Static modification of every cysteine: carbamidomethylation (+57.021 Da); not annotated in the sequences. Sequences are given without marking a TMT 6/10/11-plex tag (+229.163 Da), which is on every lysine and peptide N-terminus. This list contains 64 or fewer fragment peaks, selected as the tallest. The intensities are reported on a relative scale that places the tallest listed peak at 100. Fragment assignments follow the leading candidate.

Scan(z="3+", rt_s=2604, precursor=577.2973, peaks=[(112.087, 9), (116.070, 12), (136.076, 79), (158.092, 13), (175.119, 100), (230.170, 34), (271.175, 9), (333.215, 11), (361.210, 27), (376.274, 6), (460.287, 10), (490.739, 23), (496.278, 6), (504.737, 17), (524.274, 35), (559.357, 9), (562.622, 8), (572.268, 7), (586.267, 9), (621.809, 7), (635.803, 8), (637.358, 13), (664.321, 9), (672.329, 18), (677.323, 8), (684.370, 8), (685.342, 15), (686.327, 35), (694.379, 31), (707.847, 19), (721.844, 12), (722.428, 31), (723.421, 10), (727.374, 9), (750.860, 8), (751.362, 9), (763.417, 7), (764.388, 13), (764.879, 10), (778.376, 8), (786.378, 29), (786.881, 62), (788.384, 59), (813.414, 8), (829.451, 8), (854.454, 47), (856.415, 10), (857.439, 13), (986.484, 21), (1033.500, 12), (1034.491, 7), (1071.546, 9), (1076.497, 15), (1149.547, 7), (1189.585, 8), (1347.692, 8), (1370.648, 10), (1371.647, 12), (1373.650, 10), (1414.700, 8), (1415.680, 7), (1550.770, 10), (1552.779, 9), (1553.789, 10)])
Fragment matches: 175.119 = y1 +R, 460.287 = y4 +TAI, 559.357 = y5 +V, 685.342 = y11++, 361.210 = b1 +M, 524.274 = b2 +Y, 637.358 = b3 +L, 694.379 = b4 +G, 857.439 = b5 +Y, 1371.647 = b9, 158.092 = y1-NH3, 271.175 = y2-NH3, 856.415 = y7-NH3, 1076.497 = y9-NH3, 1189.585 = y10-NH3, 333.215 = a1, 496.278 = a2, 829.451 = a5, 112.087 = R-NH3 immonium, 136.076 = Y immonium, 230.170 = tag ion
Best hit: MYLGYEYVTAIR plus a sodium ion in place of a proton (+21.982 Da), site not determined
ID confidence: 90%
Protein's organism: Homo sapiens

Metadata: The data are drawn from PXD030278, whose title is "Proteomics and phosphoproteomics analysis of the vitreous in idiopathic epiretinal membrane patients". Organism: Homo sapiens. Protein cleavage by trypsin. Mass spectrometer: Orbitrap Exploris 480. Fragmentation method: HCD.